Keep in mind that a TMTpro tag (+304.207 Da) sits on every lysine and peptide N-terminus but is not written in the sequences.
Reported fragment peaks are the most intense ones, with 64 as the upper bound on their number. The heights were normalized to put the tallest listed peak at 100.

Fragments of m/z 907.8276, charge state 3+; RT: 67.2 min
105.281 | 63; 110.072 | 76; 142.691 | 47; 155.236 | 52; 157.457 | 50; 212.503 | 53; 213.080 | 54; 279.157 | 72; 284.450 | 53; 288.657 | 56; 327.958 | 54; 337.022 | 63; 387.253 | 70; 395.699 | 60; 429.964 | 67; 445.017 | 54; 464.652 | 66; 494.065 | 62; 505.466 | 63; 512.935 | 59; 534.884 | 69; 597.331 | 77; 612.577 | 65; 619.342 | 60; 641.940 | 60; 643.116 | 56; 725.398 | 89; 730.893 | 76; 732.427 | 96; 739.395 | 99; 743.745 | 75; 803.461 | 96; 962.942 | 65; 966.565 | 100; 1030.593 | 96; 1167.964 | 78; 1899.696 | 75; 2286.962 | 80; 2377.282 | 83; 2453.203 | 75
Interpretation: AQDLALNYHFLTPFTSM[Oxidation]K
Confidence: 90%
Monoisotopic mass: 2720.4493 Da; Backbone bonds with an ion: 5 of 17; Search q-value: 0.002; Source protein: Inter-alpha-trypsin inhibitor heavy chain H5 (Itih5, Q8BJD1); Residues: 605-622; Precursor neutral mass: 2720.461 Da
Fragment annotation: 619.342 (b3); 732.427 (b4); 803.461 (b5); 1030.593 (b7); 739.395 (b10^2); 966.565 (y6-CH4SO); 110.072 (immonium H)

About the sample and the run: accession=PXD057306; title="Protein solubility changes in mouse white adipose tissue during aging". The material is from Mus musculus. The study examines how protein solubility (the insoluble proteome) changes in mouse white adipose tissue with aging. Soluble and insoluble tissue fractions were labeled with 18-plex TMT, pooled into one mix, and analyzed as a series of basic pH reverse phase fractions. The digest was prepared with trypsin. Acquisition: HCD on Q Exactive HF.